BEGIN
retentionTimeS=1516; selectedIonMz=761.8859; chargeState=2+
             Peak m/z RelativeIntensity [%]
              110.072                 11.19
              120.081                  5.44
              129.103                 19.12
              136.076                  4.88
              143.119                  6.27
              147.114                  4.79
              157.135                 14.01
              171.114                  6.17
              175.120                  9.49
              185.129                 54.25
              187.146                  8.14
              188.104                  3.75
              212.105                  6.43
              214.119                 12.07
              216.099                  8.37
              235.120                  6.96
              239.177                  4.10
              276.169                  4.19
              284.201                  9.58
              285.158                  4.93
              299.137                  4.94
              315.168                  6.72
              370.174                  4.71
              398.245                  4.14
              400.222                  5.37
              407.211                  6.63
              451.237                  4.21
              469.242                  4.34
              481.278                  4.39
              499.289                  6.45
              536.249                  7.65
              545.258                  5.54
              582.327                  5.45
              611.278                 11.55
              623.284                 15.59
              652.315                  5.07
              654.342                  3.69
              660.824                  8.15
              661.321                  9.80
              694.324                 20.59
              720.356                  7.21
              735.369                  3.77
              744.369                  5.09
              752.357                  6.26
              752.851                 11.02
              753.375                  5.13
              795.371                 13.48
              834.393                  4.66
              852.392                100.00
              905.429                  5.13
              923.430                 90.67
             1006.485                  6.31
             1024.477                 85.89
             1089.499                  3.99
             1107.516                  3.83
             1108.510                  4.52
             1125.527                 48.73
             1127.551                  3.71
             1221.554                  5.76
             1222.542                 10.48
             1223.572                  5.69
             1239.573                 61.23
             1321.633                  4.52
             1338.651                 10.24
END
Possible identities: {"LAVNTTAGTASEMTR": "50%", "IAVNTTAGTASEMTR": "50%"}
The sequence fits with Ile and with Leu.
Measured neutral mass: 1521.757 Da
Fragment matches for the leading candidate: 852.392 (y8+), 923.430 (y9+), 1024.477 (y10+), 1239.573 (y12+), 185.129 (b2+), 1125.527 (y11+), 694.324 (y6+), 623.284 (y5+), 157.135 (a2+), 795.371 (y7+), 214.119 (VN internal), 611.278 (y12-H2O++), 1222.542 (y12-NH3+), 1338.651 (y13+), 661.321 (y13-H2O++ isotope), 284.201 (b3+), 175.120 (y1+), 216.099 (NT internal), 660.824 (y13-H2O++), 536.249 (y4+), 315.168 (VNT internal), 407.211 (y3+), 499.289 (b5+), 143.119 (AV-CO internal), 171.114 (AV internal), 1221.554 (y12-H2O+), 582.327 (b6-H2O+), 753.375 (parent-NH3++), 905.429 (y9-H2O+), 285.158 (AVN internal), 834.393 (y8-H2O+), 1108.510 (y11-NH3+), 481.278 (b5-H2O+), 276.169 (y2+), 398.245 (b4+), 1107.516 (y11-H2O+), 188.104 (NT-CO internal), 654.342 (b7-NH3+)

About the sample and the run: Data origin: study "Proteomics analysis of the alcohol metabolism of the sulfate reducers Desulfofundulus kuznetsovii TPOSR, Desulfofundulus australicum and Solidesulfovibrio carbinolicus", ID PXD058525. Recorded for this sample: material: cells; genotype: wild type; treatment: electron donor: methanol; dose: 20 mM; medium: sulfate basal medium with cobalt and vitamin B12; time: mid-exponential phase. The sample was digested using trypsin. The instrument was Orbitrap Exploris 480, and the fragmentation method was HCD.